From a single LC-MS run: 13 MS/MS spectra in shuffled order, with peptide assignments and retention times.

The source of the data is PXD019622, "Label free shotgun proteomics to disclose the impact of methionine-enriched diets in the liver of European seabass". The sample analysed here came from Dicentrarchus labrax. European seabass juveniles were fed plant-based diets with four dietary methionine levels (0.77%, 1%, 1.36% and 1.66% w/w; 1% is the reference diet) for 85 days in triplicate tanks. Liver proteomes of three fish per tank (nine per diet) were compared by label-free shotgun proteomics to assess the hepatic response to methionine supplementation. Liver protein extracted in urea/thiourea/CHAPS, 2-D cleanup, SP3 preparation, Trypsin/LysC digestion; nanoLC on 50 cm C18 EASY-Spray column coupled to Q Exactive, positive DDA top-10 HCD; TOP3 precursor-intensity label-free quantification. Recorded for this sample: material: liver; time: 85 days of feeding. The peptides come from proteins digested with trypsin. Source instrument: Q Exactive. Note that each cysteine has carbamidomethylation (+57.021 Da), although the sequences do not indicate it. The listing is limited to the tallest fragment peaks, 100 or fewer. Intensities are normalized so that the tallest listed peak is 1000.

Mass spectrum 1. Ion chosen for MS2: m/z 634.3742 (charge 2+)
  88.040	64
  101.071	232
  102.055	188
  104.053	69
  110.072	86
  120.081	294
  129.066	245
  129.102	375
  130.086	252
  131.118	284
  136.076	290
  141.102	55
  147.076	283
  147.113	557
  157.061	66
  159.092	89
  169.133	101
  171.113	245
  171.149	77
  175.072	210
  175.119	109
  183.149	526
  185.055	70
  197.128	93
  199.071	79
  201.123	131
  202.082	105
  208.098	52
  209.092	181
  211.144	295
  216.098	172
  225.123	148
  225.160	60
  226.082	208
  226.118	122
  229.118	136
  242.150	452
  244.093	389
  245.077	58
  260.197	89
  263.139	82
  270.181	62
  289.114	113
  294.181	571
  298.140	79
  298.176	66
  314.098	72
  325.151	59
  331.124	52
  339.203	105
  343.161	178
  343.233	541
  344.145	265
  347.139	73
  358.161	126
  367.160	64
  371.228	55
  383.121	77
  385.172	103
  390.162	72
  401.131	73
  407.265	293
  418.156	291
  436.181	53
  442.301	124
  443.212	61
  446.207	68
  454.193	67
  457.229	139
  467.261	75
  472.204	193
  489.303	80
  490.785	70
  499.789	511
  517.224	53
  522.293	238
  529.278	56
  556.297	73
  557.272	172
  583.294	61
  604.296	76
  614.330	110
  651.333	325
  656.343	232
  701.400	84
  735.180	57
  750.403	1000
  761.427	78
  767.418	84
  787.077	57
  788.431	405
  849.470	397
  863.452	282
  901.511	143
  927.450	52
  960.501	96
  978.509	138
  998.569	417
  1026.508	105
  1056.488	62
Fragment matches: y(1)-H2O (129.102), y(1)-NH3 (130.086), y(1) (147.113), b(2) (171.113), b(3) (270.181), y(3) (343.233), y(4) (442.301), y(9)-H2O^2 (490.785), y(9)^2 (499.789), y(6) (701.400), y(7) (788.431), y(8) (901.511), y(9) (998.569)
Candidate sequences: {"LGVPLSCVVPVK": "99%"}
Probable co-eluting peptide: SSNEVVEDLFK/2 at m/z 633.81, with b(2) (175.072), b(3) (289.114), y(2) (294.181), y(3) (407.265), b(4) (418.156), b(5) (517.224), y(4) (522.293), y(5) (651.333), y(6) (750.403), y(7) (849.470), y(8) (978.509)
RT (min): 95.6

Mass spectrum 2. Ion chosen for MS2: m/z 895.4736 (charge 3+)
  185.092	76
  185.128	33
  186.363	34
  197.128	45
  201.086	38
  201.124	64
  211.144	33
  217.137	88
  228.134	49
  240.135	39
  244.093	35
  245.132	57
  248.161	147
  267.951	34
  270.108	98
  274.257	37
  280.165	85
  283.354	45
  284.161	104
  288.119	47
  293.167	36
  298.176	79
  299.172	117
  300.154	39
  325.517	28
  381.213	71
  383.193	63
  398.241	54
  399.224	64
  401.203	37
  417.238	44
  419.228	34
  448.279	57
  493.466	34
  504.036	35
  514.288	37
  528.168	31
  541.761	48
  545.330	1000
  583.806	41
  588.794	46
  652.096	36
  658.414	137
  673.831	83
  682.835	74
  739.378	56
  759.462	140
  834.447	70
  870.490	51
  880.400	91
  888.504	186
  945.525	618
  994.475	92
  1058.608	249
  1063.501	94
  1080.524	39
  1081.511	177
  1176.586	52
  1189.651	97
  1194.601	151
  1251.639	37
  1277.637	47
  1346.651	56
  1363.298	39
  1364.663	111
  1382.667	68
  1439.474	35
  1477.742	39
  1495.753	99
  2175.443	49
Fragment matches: int. PS (185.092), int. SI (201.124), int. LP (211.144), int. LM-CO (217.137), int. QV (228.134), int. LM (245.132), y(2) (248.161), int. GET-H2O (270.108), int. LPS-H2O (280.165), int. GET (288.119), int. LPS (298.176), b(3) (299.172), int. LGE (300.154), b(4)-NH3 (381.213), b(4) (398.241), int. TLPS (399.224), int. LGET (401.203), y(4) (448.279), y(5) (545.330), b(11)-H2O^2 (588.794), y(6) (658.414), b(13)-H2O^2 (682.835), b(14)-H2O^2 (739.378), y(7) (759.462), b(8) (834.447), y(8)-H2O (870.490), y(8) (888.504), y(9) (945.525), b(9) (994.475), y(10) (1058.608), b(10)-H2O (1063.501), b(10) (1081.511), b(11)-H2O (1176.586), y(11) (1189.651), b(11) (1194.601), b(12)-H2O (1277.637), b(13)-H2O (1364.663), b(13) (1382.667), b(14)-H2O (1477.742), b(14) (1495.753)
Candidate sequences: {"GLQVVEHACSITSLMLGETLPSITK": "99%"}
RT (min): 140.7

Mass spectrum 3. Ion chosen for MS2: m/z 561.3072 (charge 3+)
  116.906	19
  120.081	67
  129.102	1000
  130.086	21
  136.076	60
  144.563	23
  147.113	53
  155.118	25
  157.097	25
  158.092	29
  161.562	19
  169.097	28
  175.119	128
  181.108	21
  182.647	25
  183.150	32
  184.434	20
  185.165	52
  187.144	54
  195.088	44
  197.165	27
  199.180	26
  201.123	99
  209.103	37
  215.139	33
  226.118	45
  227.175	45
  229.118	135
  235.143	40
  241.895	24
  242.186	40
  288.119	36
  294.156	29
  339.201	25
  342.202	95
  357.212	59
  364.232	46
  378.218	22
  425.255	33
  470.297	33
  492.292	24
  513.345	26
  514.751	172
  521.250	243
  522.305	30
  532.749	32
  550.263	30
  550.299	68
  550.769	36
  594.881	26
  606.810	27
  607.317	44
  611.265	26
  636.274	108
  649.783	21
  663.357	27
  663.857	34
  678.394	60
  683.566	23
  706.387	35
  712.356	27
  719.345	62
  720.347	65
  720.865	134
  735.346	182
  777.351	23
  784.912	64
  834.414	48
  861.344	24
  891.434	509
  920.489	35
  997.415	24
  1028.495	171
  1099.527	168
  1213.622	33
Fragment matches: int. GV-CO (129.102), int. GV (157.097), y(1)-NH3 (158.092), y(1) (175.119), int. AH-CO (181.108), int. HG (195.088), int. LL-CO (199.180), int. DL-CO (201.123), int. AH (209.103), int. LL (227.175), int. DL (229.118), b(2) (242.186), int. HGV (294.156), b(3)-H2O (339.201), int. DLL (342.202), b(3) (357.212), b(4) (470.297), y(9)^2 (514.751), y(4) (521.250), y(10)^2 (550.263), y(10)^2+i (550.769), y(11)^2 (606.810), y(5) (636.274), y(12)^2 (663.357), y(12)^2+i (663.857), y(13)-NH3^2 (712.356), y(13)^2 (720.865), y(6) (735.346), y(14)^2 (784.912), y(7) (834.414), y(8) (891.434), y(9) (1028.495), y(10) (1099.527)
Candidate sequences: {"IKDLLAHGVVDNMTR": "99%"}
RT (min): 56.4

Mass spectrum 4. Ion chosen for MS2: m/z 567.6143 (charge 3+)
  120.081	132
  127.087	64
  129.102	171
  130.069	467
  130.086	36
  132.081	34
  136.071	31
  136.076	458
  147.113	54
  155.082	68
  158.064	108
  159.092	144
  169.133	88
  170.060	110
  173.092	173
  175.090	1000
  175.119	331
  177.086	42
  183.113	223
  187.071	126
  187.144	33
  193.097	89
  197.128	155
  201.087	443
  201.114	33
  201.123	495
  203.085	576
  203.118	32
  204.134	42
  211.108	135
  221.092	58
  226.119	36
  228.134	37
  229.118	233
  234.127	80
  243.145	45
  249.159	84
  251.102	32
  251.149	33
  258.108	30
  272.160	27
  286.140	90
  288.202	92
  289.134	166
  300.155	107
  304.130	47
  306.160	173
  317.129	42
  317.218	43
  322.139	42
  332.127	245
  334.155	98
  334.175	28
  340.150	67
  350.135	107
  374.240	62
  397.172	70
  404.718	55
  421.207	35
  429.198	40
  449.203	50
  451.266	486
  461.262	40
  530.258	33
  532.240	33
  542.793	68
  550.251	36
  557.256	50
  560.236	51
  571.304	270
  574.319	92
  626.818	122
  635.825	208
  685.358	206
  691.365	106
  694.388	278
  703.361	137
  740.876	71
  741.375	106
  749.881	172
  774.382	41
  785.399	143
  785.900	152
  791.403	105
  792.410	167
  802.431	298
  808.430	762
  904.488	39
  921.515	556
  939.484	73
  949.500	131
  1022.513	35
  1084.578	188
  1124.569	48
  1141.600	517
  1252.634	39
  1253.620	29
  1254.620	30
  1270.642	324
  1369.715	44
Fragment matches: Imm-Y (136.076), int. AE-CO (173.092), a(2) (175.090), y(1) (175.119), int. EG (187.071), int. GY-CO (193.097), int. AE (201.087), int. EV-CO (201.123), b(2) (203.085), int. EV-H2O (211.108), int. GY (221.092), int. IN (228.134), int. EV (229.118), int. NK (243.145), int. VEG (286.140), y(2) (288.202), int. AEV (300.155), a(3) (304.130), b(3) (332.127), int. GYI (334.175), int. EGY (350.135), y(6)^2 (404.718), int. AEVE (429.198), int. VEGY (449.203), y(3) (451.266), y(7)^2 (461.262), a(5) (532.240), y(8)^2 (542.793), b(5) (560.236), y(9)^2 (571.304), y(10)-H2O^2 (626.818), y(10)^2 (635.825), y(11)^2 (685.358), y(5) (694.388), y(12)-H2O^2 (740.876), y(12)-H2O^2+i (741.375), y(12)^2 (749.881), y(13)^2 (785.399), y(13)^2+i (785.900), y(6)-NH3 (791.403), y(6) (808.430), y(7)-NH3 (904.488), y(7) (921.515), y(8) (1084.578), y(9)-NH3 (1124.569), y(9) (1141.600), y(10)-H2O (1252.634), y(10)-NH3 (1253.620), y(10)-NH3+i (1254.620), y(10) (1270.642), y(11) (1369.715)
Candidate sequences: {"MAEVEGYINKDYLR": "99%"}
Probable co-eluting peptide: WFVEAEGAVK/2 at m/z 568.29, with y(1) (147.113), y(3) (317.218), b(2) (334.155), y(4) (374.240), y(6) (574.319), y(7) (703.361), y(8) (802.431), y(9) (949.500)
RT (min): 74.2

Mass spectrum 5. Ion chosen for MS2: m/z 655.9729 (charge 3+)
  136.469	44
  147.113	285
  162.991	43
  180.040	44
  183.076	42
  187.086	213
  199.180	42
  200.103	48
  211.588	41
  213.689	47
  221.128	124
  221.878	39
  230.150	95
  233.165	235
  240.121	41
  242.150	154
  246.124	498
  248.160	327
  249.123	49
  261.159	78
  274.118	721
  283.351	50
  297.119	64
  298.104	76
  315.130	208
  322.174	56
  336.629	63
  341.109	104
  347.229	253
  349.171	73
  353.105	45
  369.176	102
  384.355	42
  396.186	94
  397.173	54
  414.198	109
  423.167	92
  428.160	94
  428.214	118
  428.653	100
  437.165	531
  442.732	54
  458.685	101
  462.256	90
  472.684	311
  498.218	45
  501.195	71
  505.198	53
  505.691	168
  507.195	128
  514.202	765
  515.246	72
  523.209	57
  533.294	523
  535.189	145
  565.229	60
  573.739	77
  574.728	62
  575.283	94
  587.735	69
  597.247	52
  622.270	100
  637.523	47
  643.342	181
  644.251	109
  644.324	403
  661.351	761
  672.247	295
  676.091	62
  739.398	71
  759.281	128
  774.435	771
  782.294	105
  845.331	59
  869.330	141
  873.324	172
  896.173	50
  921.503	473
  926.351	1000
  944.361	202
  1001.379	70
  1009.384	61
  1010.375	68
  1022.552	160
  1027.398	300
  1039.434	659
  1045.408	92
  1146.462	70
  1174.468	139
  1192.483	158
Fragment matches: y(1) (147.113), int. QA (200.103), int. TF-CO (221.128), y(2)-H2O (230.150), int. FI-CO (233.165), int. IQ (242.150), y(2) (248.160), int. TF (249.123), int. FI (261.159), int. QAD (315.130), y(6)-H2O^2 (322.174), b(6)^2 (336.629), b(3) (341.109), y(3) (347.229), int. QADV (414.198), b(8)-H2O^2 (428.160), int. IQAD (428.214), b(8)-NH3^2 (428.653), b(8)^2 (437.165), y(4) (462.256), b(9)^2 (472.684), a(5) (507.195), b(10)-H2O^2 (514.202), b(10)^2 (523.209), y(5) (533.294), b(5) (535.189), b(11)-H2O^2 (587.735), y(6)-H2O (643.342), a(6) (644.251), y(6)-NH3 (644.324), y(6) (661.351), b(6) (672.247), b(7) (759.281), y(7) (774.435), a(8) (845.331), b(8) (873.324), y(8) (921.503), b(9)-H2O (926.351), b(9) (944.361), y(9) (1022.552), b(10)-H2O (1027.398), b(10) (1045.408), b(11)-H2O (1174.468), b(11) (1192.483)
Candidate sequences: {"(-17.03)-QDNGHHSNATFIQADVTK": "99%"}
RT (min): 42.7

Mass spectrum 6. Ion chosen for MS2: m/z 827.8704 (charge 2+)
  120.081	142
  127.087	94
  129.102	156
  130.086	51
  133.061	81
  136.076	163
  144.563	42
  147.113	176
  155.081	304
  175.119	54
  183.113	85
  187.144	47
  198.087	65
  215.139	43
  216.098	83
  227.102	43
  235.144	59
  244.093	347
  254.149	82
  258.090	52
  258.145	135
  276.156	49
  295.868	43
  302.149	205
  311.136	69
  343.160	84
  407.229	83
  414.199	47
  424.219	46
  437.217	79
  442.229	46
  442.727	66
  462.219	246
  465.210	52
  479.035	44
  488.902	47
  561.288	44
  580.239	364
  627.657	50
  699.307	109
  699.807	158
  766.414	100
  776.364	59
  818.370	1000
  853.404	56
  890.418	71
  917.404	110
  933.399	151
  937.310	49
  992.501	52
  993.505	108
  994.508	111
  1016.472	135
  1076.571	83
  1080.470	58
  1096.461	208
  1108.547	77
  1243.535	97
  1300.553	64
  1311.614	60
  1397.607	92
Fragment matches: Imm-F (120.081), y(1)-H2O (129.102), y(1)-NH3 (130.086), Imm-Y (136.076), y(1) (147.113), b(3) (258.145), y(2) (276.156), int. PGF (302.149), y(4) (462.219), int. PGFY (465.210), y(5) (561.288), int. PGFYD (580.239), y(12)^2 (699.307), y(12)^2+i (699.807), y(7) (818.370), y(8) (933.399), y(9) (1096.461), y(10) (1243.535), y(11) (1300.553), y(12) (1397.607)
Candidate sequences: {"SGLPGFYDPCVGEEK": "90%"}
RT (min): 91.4

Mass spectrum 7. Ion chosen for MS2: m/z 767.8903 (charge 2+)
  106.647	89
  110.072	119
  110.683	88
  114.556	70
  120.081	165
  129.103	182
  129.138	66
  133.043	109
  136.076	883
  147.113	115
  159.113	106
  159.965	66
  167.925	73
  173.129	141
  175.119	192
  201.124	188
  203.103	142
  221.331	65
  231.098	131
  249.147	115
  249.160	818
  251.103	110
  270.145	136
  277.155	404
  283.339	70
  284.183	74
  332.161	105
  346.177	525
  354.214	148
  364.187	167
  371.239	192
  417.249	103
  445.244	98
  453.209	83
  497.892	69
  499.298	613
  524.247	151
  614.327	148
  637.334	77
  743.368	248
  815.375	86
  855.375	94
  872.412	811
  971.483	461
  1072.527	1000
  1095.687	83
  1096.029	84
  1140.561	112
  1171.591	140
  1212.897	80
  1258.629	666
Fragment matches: Imm-Y (136.076), int. VT-CO (173.129), y(1) (175.119), int. VT (201.124), a(2) (249.160), int. YS (251.103), b(2) (277.155), b(3)-H2O (346.177), y(3)-NH3 (354.214), b(3) (364.187), y(3) (371.239), b(4)-H2O (445.244), y(4) (499.298), y(5) (614.327), y(6) (743.368), y(7) (872.412), y(8) (971.483), y(9) (1072.527), y(10) (1171.591), y(11) (1258.629)
Candidate sequences: {"IYSVTVEEDQPVR": "99%"}
RT (min): 60.1

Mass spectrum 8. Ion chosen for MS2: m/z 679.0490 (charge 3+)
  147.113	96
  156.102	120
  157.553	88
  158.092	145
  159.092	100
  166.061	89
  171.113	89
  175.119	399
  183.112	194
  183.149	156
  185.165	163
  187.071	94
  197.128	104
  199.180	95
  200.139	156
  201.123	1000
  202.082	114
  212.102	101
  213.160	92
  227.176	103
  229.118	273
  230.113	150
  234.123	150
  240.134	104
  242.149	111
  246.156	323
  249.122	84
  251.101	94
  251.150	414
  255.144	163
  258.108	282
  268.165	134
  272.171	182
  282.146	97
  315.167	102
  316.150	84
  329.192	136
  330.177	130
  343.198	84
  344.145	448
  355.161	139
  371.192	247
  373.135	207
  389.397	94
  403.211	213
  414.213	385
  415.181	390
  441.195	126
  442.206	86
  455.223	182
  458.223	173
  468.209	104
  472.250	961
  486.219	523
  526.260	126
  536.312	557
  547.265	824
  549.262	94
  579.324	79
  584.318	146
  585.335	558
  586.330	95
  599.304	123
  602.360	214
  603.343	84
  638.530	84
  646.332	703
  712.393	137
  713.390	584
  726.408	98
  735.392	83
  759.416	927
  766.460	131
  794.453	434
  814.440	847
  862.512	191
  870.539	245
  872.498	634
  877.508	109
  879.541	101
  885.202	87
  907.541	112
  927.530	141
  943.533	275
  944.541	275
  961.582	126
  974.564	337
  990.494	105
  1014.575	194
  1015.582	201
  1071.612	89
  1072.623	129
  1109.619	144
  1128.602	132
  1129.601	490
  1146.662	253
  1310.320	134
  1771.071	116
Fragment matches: y(1)-NH3 (158.092), y(1) (175.119), y(2) (246.156), b(2) (251.150), b(4)-H2O^2 (255.144), int. LGP (268.165), int. LSN (315.167), int. LTQ (343.198), b(3) (414.213), y(4)-NH3 (455.223), y(4) (472.250), b(5) (584.318), y(5) (585.335), y(6) (713.390), y(13)^2 (726.408), a(7) (766.460), b(7) (794.453), y(7) (814.440), a(8) (879.541), b(8) (907.541), y(8) (927.530), y(10) (1128.602)
Candidate sequences: {"LHYLGPLLSNLTQLPEAR": "99%"}
Probable co-eluting peptide: DIDAAILVGSMPR/2 at m/z 679.36, with b(2) (229.118), y(2) (272.171), b(3) (344.145), y(3) (403.211), b(4) (415.181), b(5) (486.219), y(5) (547.265), b(6) (599.304), y(6) (646.332), y(7) (759.416), y(8) (872.498), y(9) (943.533), y(10) (1014.575), y(11) (1129.601)
RT (min): 121.8

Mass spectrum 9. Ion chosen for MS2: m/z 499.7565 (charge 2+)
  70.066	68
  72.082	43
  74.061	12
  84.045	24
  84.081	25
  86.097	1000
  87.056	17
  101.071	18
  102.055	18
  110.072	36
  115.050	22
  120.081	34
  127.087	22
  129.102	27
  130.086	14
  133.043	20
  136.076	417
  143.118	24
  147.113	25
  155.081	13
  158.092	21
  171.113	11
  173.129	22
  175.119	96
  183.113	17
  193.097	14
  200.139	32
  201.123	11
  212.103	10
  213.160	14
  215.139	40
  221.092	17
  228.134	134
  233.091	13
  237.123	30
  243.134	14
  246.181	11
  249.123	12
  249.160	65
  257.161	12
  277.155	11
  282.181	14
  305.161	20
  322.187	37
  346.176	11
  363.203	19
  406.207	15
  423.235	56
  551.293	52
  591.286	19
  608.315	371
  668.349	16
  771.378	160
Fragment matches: Imm-T (74.061), Imm-Q-NH3 (84.045), Imm-L/I (86.097), a(2) (87.056), Imm-Q (101.071), b(2) (115.050), Imm-F (120.081), Imm-Y (136.076), int. GL-CO (143.118), y(1)-NH3 (158.092), int. GL (171.113), y(1) (175.119), int. YG-CO (193.097), a(3) (200.139), int. YG (221.092), b(3) (228.134), int. TF (249.123), int. LY-CO (249.160), int. LY (277.155), y(2)-NH3 (305.161), y(2) (322.187), y(3)-NH3 (406.207), y(3) (423.235), y(4) (551.293), y(5)-NH3 (591.286), y(5) (608.315), y(6) (771.378)
Candidate sequences: {"GGLYGQTFR": "99%"}
RT (min): 47.3

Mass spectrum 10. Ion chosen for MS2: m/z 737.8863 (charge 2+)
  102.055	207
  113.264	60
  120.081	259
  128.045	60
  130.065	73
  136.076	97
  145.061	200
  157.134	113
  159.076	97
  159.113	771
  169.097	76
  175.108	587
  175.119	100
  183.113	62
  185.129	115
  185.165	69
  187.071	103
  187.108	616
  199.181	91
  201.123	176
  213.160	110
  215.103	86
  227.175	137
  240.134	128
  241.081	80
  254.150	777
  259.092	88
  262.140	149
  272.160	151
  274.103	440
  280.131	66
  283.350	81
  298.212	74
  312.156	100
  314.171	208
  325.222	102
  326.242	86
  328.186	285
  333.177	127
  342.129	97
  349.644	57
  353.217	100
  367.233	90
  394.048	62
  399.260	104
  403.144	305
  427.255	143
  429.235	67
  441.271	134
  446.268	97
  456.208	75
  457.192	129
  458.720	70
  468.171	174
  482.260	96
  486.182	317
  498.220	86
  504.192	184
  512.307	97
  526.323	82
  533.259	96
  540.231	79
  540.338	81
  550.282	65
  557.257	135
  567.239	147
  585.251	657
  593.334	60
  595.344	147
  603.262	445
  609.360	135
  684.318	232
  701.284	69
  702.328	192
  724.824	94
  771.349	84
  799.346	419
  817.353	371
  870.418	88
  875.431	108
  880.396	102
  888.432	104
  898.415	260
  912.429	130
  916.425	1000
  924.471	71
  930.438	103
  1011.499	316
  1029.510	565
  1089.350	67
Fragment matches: Imm-E (102.055), b(2) (145.061), int. LA-CO (157.134), int. AS (159.076), int. SV-CO (159.113), int. SV-H2O (169.097), y(2) (175.108), int. TV-H2O (183.113), int. LA (185.129), int. VI-CO (185.165), int. GE (187.071), int. SV (187.108), int. IL-CO (199.181), int. TV (201.123), int. VI (213.160), int. VD (215.103), int. IL (227.175), int. EE-H2O (241.081), int. LAS-H2O (254.150), int. EE (259.092), y(3) (262.140), int. LAS (272.160), b(3) (274.103), int. ILA (298.212), int. VVD (314.171), int. VIL (326.242), int. DVI (328.186), y(4) (333.177), b(4) (403.144), int. VDVI (427.255), int. ETVV (429.235), int. DVIL (441.271), b(5)-H2O (486.182), b(5) (504.192), b(6)-H2O (585.251), b(6) (603.262), b(7)-H2O (684.318), b(7) (702.328), b(8)-H2O (799.346), b(8) (817.353), a(9) (888.432), b(9)-H2O (898.415), b(9) (916.425), b(10)-H2O (1011.499), b(10) (1029.510)
Candidate sequences: {"SGEETVVDVILASVG": "99%"}
RT (min): 153.7

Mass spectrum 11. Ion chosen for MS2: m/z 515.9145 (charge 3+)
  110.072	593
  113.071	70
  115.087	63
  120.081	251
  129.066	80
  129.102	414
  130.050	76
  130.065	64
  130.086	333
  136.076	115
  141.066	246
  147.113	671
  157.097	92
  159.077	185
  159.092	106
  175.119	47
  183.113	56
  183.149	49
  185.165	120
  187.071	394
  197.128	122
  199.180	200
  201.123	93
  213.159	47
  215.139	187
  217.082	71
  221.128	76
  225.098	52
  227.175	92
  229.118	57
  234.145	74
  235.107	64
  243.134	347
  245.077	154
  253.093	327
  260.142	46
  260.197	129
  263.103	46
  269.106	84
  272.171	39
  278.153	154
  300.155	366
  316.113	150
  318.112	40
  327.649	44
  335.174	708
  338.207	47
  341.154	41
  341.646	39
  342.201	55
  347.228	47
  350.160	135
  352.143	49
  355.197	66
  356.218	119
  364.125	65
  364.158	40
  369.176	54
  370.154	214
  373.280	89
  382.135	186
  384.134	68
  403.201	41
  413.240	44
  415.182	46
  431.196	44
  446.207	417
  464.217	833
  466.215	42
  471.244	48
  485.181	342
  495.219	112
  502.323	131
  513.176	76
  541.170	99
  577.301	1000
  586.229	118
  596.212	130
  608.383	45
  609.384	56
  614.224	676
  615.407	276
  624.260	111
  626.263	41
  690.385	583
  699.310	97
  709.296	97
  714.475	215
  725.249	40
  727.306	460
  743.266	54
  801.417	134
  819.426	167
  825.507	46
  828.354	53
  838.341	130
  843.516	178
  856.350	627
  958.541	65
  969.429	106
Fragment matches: Imm-H (110.072), y(1)-H2O (129.102), y(1)-NH3 (130.086), y(1) (147.113), int. EG-CO (159.077), int. EG (187.071), int. II-CO (199.180), int. EL-CO (215.139), int. DE-CO (217.082), int. HD-CO (225.098), int. II (227.175), int. EL (243.134), int. DE (245.077), int. HD (253.093), y(2)-H2O (260.142), int. MH (269.106), y(2) (278.153), int. IEG (300.155), int. EGM (318.112), y(3) (335.174), int. LEI-H2O (338.207), b(3)-H2O (352.143), int. LEI (356.218), int. HDE-H2O (364.125), b(6)^2 (364.158), b(3) (370.154), int. HDE (382.135), int. MHD (384.134), int. IIEG (413.240), int. IEGM (431.196), y(4)-H2O (446.207), y(4) (464.217), b(4) (485.181), int. HDEL (495.219), int. MHDE (513.176), y(5) (577.301), a(5) (586.229), b(5)-H2O (596.212), b(5) (614.224), y(6) (690.385), a(6) (699.310), b(6)-H2O (709.296), b(6) (727.306), y(7)-H2O (801.417), y(7) (819.426), a(7) (828.354), b(7)-H2O (838.341), b(7) (856.350), b(8) (969.429)
Candidate sequences: {"TMHDELEIIEGMK": "99%"}
RT (min): 93.5

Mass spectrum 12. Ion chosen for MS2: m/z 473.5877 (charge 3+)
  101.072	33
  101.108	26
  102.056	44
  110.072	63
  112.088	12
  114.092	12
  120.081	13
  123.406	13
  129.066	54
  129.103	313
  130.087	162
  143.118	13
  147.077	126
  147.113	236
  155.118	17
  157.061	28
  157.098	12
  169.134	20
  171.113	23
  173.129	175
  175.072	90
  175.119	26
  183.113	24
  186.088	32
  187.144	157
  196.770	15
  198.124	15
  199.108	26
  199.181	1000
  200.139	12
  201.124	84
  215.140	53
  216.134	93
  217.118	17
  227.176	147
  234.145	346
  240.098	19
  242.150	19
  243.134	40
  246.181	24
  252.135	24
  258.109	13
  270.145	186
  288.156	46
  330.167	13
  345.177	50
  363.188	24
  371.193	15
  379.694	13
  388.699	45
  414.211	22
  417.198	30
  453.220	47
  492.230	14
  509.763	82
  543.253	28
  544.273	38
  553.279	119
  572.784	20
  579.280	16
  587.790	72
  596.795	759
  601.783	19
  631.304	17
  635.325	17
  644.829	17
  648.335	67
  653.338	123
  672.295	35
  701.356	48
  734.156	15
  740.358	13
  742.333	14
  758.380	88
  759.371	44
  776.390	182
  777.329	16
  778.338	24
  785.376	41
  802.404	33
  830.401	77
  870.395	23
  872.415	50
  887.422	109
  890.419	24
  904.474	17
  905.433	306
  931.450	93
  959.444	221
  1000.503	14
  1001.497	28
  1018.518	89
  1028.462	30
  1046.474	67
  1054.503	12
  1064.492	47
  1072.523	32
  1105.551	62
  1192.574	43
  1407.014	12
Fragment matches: Imm-Q (101.072), Imm-K (101.108), Imm-E (102.056), Imm-R-NH3 (112.088), y(1)-H2O (129.103), y(1)-NH3 (130.087), int. SS-CO (147.077), y(1) (147.113), int. SS-H2O (157.061), int. IS-CO (173.129), int. SS (175.072), int. IS-H2O (183.113), a(2) (199.181), int. IS (201.124), int. IE-CO (215.140), y(2)-H2O (216.134), y(2)-NH3 (217.118), b(2) (227.176), y(2) (234.145), int. EQ-H2O (240.098), int. IE (243.134), int. EQ (258.109), int. ISS-H2O (270.145), int. ISS (288.156), int. SIE (330.167), y(3)-H2O (345.177), y(3) (363.188), int. IEQ (371.193), y(6)-H2O^2 (379.694), y(6)^2 (388.699), int. EQR (414.211), int. SSIE (417.198), y(7)^2 (453.220), y(4) (492.230), y(8)^2 (509.763), int. EQRE (543.253), y(9)-H2O^2 (544.273), y(9)^2 (553.279), y(10)-H2O^2 (587.790), y(10)^2 (596.795), y(5)-NH3 (631.304), y(11)-NH3^2 (644.829), y(5) (648.335), y(11)^2 (653.338), y(6)-H2O (758.380), y(6)-NH3 (759.371), y(6) (776.390), y(7)-H2O (887.422), y(7) (905.433), y(8)-H2O (1000.503), y(8)-NH3 (1001.497), y(8) (1018.518), y(9) (1105.551), y(10) (1192.574)
Candidate sequences: {"IISSIEQREESK": "99%"}
RT (min): 24.0

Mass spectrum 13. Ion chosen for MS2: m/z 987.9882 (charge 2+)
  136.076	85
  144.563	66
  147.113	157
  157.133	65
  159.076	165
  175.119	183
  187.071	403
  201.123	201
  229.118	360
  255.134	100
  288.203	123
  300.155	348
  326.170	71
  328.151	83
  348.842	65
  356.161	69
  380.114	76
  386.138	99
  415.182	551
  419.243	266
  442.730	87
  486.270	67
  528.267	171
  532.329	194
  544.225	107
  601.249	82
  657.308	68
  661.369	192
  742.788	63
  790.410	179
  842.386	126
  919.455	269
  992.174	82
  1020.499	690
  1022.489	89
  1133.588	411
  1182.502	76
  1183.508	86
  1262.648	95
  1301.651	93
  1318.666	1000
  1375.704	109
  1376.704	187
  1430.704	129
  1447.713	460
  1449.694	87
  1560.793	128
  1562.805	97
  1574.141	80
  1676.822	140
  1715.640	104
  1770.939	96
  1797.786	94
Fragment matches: a(2) (159.076), y(1) (175.119), b(2) (187.071), int. LD-CO (201.123), int. LD (229.118), y(2) (288.203), b(3) (300.155), b(4) (415.182), y(3) (419.243), b(5) (528.267), y(4) (532.329), b(6) (657.308), y(5) (661.369), y(6) (790.410), b(8) (842.386), y(7) (919.455), y(8) (1020.499), y(9) (1133.588), y(11)-NH3 (1301.651), y(11) (1318.666), y(12) (1447.713), y(13) (1560.793)
Candidate sequences: {"DALDLEGQLTEEEIMIR": "99%"}
RT (min): 140.0